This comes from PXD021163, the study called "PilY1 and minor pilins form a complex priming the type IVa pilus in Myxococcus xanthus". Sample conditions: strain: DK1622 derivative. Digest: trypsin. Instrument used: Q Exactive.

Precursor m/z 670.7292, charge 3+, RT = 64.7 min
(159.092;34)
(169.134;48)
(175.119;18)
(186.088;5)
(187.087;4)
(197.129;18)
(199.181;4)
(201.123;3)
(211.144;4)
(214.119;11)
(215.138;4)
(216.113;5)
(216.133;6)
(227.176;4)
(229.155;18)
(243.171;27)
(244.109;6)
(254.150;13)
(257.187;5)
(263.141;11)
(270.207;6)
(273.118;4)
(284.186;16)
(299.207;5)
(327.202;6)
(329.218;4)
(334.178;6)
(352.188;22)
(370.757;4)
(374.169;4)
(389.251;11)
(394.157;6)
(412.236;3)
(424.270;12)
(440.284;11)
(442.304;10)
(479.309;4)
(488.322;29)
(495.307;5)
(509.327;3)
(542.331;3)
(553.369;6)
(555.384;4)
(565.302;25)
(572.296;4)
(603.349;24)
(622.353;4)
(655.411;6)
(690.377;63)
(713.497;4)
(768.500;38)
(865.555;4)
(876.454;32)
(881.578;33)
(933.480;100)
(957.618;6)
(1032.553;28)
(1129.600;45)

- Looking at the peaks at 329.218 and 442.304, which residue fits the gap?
  A difference of 113.086 is observed; it matches leucine or isoleucine (L/I), residue mass 113.084.

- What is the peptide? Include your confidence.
  SKLLLGGVLPVGWSDVTLR [very high]

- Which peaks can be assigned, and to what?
  175.12 is y1 +R, 389.25 is y3 +TL, 488.32 is y4 +V, 603.35 is y5 +D, 690.38 is y6 +S, 876.45 is y7 +W, 933.48 is y8 +G, 1032.55 is y9 +V, 1129.60 is y10 +P, 565.30 is y10++, 216.13 is b2 +SK, 329.22 is b3 +L, 442.30 is b4 +L, 555.38 is b5 +L, 768.50 is b8 +GGV, 881.58 is b9 +L, 169.13 is int(PV-CO), 197.13 is int(PV), 199.18 is int(LL-CO), 201.12 is int(VT), 211.14 is int(LP), 214.12 is int(GGV), 215.14 is int(TL), 216.11 is int(GW-CO), 227.18 is int(LL), 244.11 is int(GW), 254.15 is int(PVG), 327.20 is int(LGGV), 159.09 is imm. W

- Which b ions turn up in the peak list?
  b2, b3, b4, b5, b8 and b9.

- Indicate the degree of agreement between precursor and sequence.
  The error is -0.8 ppm relative to the theoretical m/z of 670.7297.

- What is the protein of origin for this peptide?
  Uncharacterized protein (MXAN_1170, Q1DD43), residues 40 to 58.